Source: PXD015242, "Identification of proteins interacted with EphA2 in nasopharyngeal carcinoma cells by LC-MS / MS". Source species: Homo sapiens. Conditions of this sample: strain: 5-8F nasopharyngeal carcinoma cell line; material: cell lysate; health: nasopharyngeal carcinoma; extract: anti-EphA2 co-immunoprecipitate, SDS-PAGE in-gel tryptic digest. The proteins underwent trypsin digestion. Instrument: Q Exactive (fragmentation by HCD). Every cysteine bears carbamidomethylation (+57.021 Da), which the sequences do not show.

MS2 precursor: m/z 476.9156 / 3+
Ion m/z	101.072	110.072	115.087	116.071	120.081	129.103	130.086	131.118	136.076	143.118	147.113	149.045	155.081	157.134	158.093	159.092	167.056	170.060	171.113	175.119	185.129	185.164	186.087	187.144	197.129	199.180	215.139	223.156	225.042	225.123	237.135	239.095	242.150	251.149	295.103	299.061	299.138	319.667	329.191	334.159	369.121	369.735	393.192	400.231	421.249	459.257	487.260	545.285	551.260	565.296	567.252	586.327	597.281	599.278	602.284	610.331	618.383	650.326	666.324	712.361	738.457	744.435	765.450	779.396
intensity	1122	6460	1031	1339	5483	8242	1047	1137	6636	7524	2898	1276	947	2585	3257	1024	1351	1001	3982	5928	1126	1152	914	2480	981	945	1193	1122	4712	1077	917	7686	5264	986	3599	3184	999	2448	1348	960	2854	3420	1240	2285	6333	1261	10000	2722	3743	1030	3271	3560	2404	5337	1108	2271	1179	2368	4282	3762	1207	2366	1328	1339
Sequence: TDVHNVLVSAAM(+15.99)R (near certain, 99%)
Calculated monoisotopic mass: 1427.7191 Da
Error: +4.1 ppm
Explained intensity: 29%
Cleavages seen: 6 of 12
Ion assignments:
487.260	y5-CH4SO
110.072	imm(H)
175.119	y1
666.324	b6
551.260	y5
586.327	y6-CH4SO
567.252	b5
158.093	y1-NH3
545.285	b11-H2O²⁺
650.326	y6
400.231	y4-CH4SO
329.191	y3-CH4SO
779.396	b7
393.192	y3